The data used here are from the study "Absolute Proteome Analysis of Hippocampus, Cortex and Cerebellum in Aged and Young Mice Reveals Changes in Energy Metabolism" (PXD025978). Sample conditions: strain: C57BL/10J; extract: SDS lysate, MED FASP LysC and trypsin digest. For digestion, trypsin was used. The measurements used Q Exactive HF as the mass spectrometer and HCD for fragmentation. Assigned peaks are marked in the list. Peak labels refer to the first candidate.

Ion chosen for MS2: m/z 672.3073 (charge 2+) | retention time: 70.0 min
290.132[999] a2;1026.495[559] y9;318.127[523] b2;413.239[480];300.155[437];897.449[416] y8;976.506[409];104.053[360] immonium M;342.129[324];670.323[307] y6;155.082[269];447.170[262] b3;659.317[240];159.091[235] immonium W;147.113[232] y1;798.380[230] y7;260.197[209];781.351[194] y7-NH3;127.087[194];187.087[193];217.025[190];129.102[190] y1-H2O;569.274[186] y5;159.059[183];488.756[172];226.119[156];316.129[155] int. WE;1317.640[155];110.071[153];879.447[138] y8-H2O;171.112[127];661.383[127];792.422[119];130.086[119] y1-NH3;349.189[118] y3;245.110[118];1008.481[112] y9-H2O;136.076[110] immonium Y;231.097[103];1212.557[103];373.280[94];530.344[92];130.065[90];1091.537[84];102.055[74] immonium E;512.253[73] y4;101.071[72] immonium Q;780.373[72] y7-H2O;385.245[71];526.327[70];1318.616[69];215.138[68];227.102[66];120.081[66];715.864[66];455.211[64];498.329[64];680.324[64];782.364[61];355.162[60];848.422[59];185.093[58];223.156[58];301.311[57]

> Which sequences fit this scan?
MWEVQTGYCVK
Conf.: confident
Looks chimeric with: GPAETELPEDPSMMGRLGK, charge 3, m/z 672.32; its peaks: 155.082: b2, 226.119: b3, 355.162: b4, 530.344: y5, 661.383: y6, 792.422: y7, 976.506: y9, 1091.537: y10